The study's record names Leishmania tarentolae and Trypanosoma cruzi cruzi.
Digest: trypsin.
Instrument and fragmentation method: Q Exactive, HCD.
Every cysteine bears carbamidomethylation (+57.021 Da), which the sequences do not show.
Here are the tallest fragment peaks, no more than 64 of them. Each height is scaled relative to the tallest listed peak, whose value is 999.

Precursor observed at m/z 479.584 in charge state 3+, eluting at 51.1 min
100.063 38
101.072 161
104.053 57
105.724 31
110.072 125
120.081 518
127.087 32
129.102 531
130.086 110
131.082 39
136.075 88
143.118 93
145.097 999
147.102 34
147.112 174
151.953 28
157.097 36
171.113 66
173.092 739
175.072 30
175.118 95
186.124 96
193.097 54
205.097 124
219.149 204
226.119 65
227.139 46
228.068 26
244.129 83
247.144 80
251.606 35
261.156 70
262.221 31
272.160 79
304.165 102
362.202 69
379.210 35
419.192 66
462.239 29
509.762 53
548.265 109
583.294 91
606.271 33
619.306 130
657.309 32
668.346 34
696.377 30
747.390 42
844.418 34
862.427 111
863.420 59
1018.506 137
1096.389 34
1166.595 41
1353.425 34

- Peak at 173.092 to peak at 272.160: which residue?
  Measured gap 99.068 versus residue mass 99.068: a match to valine (V).

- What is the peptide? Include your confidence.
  {"TAVFGVDKAGETNK": "99%"}

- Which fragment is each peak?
  - 120.081: F immonium
- 129.102: y1-18
- 130.086: y1-17
- 131.082: y2^2+
- 143.118: internal-AV-28
- 145.097: a2
- 147.112: y1
- 157.097: internal-GV
- 171.113: internal-AV
- 173.092: b2
- 205.097: internal-FG
- 219.149: internal-VF-28
- 244.129: y2-17
- 247.144: internal-VF
- 261.156: y2
- 272.160: b3
- 304.165: internal-VFG
- 362.202: y3
- 419.192: internal-FGVD
- 509.762: y10^2+
- 548.265: y5
- 583.294: y11^2+
- 619.306: y6
- 668.346: y13^2+
- 747.390: y7
- 844.418: y8-18
- 862.427: y8
- 1018.506: y10

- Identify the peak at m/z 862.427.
  The annotation at m/z 862.427 is y8, which stands for the last 8 residues (DKAGETNK), charge 1+.